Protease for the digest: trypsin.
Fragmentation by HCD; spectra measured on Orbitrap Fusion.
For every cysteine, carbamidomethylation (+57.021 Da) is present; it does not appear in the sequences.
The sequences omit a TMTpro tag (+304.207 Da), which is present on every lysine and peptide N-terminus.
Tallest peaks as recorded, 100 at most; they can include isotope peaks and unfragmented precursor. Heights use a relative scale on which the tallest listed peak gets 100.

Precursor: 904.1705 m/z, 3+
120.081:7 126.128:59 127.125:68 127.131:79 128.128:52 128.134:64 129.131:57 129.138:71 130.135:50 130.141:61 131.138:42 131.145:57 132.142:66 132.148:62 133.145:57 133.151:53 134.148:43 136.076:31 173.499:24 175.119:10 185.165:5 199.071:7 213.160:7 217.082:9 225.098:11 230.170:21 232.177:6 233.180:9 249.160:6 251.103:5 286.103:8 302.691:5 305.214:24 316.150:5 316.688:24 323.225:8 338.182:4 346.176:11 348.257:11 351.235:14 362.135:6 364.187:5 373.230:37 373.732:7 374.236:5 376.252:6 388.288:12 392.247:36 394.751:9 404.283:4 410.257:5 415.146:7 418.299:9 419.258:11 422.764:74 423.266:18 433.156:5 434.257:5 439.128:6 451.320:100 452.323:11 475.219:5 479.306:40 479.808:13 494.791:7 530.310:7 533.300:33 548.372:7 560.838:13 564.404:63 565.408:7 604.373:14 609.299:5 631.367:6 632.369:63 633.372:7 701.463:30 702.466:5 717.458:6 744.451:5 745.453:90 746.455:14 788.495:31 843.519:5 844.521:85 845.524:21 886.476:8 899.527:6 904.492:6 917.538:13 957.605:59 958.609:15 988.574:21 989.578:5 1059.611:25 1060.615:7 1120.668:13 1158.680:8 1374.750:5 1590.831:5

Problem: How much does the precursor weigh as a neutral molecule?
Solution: The neutral mass is 2709.490 Da, from (m/z − 1.00728) × 3.

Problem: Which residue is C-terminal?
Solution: The residue is lysine (K).

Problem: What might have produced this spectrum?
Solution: NNVLVLYSESEVAAESHLK
Reliability: 99%

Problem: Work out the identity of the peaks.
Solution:
126.128,reporter ion
127.125,reporter ion
127.131,reporter ion
128.128,reporter ion
128.134,reporter ion
129.131,reporter ion
129.138,reporter ion
130.135,reporter ion
130.141,reporter ion
131.138,reporter ion
131.145,reporter ion
132.142,reporter ion
132.148,reporter ion
133.145,reporter ion
133.151,reporter ion
134.148,reporter ion
136.076,immonium Y
185.165,internal-VL-CO
199.071,internal-SE-H2O
213.160,internal-VL
217.082,internal-SE
225.098,internal-SH
251.103,internal-YS
305.214,whole tag
316.150,internal-SEV
338.182,internal-SHL
346.176,internal-LYS-H2O
351.235,y(3)++
364.187,internal-LYS
394.751,y(4)++
419.258,b(1)
433.156,internal-SESE
451.320,y(1)
452.323,y(1) 13C
494.791,y(6)++
530.310,y(7)++
533.300,b(2)
564.404,y(2)
565.408,y(2) 13C
604.373,a(3)
632.369,b(3)
633.372,b(3) 13C
701.463,y(3)
702.466,y(3) 13C
717.458,a(4)
745.453,b(4)
746.455,b(4) 13C
788.495,y(4)
844.521,b(5)
845.524,b(5) 13C
899.527,y(5)-H2O
917.538,y(5)
957.605,b(6)
958.609,b(6) 13C
988.574,y(6)
989.578,y(6) 13C
1059.611,y(7)
1060.615,y(7) 13C
1120.668,b(7)
1158.680,y(8)
1374.750,y(10)
1590.831,y(12)